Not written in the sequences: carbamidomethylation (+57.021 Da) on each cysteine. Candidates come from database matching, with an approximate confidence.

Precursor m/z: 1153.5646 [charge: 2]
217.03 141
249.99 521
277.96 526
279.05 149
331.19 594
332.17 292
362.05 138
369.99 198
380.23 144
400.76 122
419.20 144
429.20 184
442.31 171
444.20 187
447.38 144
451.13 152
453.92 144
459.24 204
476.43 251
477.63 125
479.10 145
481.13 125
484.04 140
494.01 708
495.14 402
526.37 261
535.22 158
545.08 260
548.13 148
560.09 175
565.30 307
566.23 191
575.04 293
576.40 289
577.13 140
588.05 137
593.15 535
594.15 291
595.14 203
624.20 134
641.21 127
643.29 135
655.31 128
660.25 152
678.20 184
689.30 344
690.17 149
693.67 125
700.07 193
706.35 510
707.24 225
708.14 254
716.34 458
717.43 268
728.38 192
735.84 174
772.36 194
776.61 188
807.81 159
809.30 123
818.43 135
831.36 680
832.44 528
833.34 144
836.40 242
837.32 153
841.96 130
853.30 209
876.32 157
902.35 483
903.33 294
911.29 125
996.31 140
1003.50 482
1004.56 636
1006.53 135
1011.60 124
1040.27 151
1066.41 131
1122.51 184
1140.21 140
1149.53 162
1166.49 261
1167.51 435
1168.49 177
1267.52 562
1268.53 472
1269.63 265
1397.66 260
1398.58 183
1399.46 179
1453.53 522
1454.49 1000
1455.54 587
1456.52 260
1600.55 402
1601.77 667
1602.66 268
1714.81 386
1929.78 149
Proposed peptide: NYTDVLFGETYTADGNTIAIK (99%)
PTMs: none
Chemical formula: C103H156N24O36
Precursor error: +1.4 ppm
Share of listed intensity explained: 42%
Cleavages seen: 14 of 20
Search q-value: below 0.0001
Protein: Uncharacterized protein (HMPREF0389_00774, D6GPZ9)
Position in protein: 133-153
Taxon: Filifactor alocis
Observed mass: 2305.115 Da
Assigned peaks: [(249.99, "a(2)"), (277.96, "b(2)"), (331.19, "y(3)"), (362.05, "b(3)-17"), (444.20, "y(4)"), (494.01, "b(4)"), (545.08, "y(5)"), (575.04, "b(5)-18"), (593.15, "b(5)"), (641.21, "y(6)-18"), (678.20, "a(6)"), (689.30, "b(6)-17"), (690.17, "b(6)-17 M+1"), (706.35, "b(6)"), (707.24, "b(6) M+1"), (716.34, "y(7)"), (717.43, "y(7) M+1"), (831.36, "y(8)"), (836.40, "b(7)-17"), (837.32, "b(7)-17 M+1"), (853.30, "b(7)"), (902.35, "y(9)"), (903.33, "y(9) M+1"), (1003.50, "y(10)"), (1122.51, "b(10)-18"), (1149.53, "y(11)-17"), (1166.49, "y(11)"), (1267.52, "y(12)"), (1268.53, "y(12) M+1"), (1453.53, "y(14)"), (1600.55, "y(15)")]

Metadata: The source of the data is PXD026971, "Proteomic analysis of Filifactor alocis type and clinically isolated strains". The sample was taken from Filifactor alocis. Sample conditions: material: cells; medium: fastidious anaerobe agar; time: 3 days; extract: tryptic digest (PreOmics iST). The peptides result from digestion with trypsin. Instrument: Orbitrap Fusion, HCD. Expect fragment mass errors of up to 0.5 m/z.